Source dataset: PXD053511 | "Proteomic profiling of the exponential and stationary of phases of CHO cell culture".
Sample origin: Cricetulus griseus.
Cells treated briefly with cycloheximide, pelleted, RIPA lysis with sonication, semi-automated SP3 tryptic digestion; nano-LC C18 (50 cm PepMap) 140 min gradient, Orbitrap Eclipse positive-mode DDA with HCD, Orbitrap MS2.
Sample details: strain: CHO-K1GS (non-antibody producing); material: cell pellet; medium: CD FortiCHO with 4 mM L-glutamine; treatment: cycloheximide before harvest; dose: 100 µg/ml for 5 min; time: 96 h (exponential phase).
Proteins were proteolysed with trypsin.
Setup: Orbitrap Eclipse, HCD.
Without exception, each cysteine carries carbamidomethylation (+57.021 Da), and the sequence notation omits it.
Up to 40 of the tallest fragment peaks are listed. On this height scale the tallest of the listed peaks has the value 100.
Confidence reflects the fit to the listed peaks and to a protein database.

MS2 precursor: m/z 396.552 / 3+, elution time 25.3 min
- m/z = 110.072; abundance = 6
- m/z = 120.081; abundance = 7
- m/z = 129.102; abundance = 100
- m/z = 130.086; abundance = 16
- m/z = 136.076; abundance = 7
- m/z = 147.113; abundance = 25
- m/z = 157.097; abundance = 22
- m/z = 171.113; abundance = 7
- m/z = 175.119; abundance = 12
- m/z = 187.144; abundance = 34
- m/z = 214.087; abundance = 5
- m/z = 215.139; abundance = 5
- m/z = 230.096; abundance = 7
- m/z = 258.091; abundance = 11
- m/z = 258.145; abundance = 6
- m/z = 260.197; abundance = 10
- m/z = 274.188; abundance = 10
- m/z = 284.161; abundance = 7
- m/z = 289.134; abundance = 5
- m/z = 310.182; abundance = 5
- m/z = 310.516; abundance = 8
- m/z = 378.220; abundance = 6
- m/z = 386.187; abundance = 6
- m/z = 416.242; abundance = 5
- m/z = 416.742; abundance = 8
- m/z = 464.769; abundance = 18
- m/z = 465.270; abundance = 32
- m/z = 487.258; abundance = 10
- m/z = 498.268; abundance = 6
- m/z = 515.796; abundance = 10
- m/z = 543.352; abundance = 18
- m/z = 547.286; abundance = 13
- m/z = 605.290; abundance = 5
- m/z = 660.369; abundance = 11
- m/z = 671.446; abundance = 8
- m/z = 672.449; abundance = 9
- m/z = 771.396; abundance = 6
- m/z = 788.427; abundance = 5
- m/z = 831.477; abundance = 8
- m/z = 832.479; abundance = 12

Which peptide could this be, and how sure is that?
1) TLANQLEDRK (prob. 99%)

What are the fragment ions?
129.10 is y1-H2O; 187.14 is a2; 147.11 is y1; 130.09 is y1-NH3; 547.29 is y4; 660.37 is y5; 487.26 is y8(2+); 771.40 is y6-NH3; 788.43 is y6; 215.14 is b2
Probable co-eluting peptide: GVTPCKPSVIK, charge 3, m/z 395.89; its peaks: 157.10 is b2; 258.15 is b3; 260.20 is y2; 543.35 is y5; 671.45 is y6; 831.48 is y7